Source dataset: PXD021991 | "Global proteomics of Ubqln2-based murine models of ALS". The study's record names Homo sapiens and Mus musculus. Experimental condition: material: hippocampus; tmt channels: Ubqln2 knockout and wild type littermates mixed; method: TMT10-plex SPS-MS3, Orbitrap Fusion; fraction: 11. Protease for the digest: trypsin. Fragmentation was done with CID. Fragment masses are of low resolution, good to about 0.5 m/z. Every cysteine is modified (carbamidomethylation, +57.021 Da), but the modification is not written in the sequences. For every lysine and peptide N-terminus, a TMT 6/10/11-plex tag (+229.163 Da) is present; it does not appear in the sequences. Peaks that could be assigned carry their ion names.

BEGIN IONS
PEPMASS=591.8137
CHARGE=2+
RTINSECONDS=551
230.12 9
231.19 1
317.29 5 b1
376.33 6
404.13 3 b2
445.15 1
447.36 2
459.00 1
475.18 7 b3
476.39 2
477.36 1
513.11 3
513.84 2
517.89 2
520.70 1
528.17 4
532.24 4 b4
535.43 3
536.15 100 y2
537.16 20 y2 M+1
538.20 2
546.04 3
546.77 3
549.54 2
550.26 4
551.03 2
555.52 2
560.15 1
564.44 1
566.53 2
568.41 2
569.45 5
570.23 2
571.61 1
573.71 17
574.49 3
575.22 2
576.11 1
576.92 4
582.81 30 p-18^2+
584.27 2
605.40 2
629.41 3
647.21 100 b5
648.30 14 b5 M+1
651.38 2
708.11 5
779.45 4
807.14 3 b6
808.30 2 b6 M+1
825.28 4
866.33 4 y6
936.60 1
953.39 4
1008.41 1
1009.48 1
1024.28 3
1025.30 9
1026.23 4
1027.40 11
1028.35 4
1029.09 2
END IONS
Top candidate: SSAGDCK [confident]
PTMs: only the fixed ones | Precursor error: +1.0 ppm | Intensity explained: 65% | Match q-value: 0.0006 | Measured neutral mass: 1181.613 Da | Residues the ladder does not order: none